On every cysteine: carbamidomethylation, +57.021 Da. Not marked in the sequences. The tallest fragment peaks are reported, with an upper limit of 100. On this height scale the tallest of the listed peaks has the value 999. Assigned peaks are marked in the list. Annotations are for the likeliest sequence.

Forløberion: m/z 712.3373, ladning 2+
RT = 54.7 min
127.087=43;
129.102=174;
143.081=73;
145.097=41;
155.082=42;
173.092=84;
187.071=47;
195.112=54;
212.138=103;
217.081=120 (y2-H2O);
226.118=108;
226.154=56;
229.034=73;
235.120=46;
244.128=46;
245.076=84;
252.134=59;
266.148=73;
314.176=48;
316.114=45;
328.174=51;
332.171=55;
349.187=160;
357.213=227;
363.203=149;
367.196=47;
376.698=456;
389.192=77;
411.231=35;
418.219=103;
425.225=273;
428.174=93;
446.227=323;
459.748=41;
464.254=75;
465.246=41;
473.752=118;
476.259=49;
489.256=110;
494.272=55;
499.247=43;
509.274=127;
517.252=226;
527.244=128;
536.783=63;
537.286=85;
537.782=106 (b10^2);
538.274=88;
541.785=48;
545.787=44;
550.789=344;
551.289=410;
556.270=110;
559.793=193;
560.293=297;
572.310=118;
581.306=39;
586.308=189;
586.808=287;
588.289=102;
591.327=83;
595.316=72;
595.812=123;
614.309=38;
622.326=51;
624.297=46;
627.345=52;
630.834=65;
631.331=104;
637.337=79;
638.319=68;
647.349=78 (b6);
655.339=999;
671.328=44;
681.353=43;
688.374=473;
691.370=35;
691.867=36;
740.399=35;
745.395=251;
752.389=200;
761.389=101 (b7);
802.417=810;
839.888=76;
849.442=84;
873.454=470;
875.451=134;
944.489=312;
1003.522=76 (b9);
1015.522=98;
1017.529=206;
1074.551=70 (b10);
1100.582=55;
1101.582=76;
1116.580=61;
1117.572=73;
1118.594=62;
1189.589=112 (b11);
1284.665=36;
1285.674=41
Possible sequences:
- KFGSNINLEADES: 90%
Calculated mass: 1422.6627 Da; Cleavages seen: 5 of 12; From protein: Prefoldin subunit 4 (PFDN4, Q9NQP4); Position in protein: 122-134; Species: Homo sapiens; Observed mass: 1422.660 Da
Probably co-isolated: KPSQDVPPPATAAAGGPPHPQL (3+), giving 226.15: b2, 357.21: y3, 494.27: y4, 556.27: b5, 591.33: y5, 655.34: b6, 688.37: y6, 745.40: y7, 752.39: b7, 802.42: y8, 849.44: b8, 873.45: y9, 944.49: y10, 1017.53: b10, 1116.58: y12, 1284.67: y14

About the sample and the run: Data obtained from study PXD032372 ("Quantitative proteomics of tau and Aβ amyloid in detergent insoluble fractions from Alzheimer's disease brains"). The specimen is from Homo sapiens. Sample details: material: frontal cortex; clinical group: Alzheimer's disease. Proteolysis was carried out with Lys-N. The instrument in this experiment was Orbitrap Eclipse; ions were fragmented by HCD.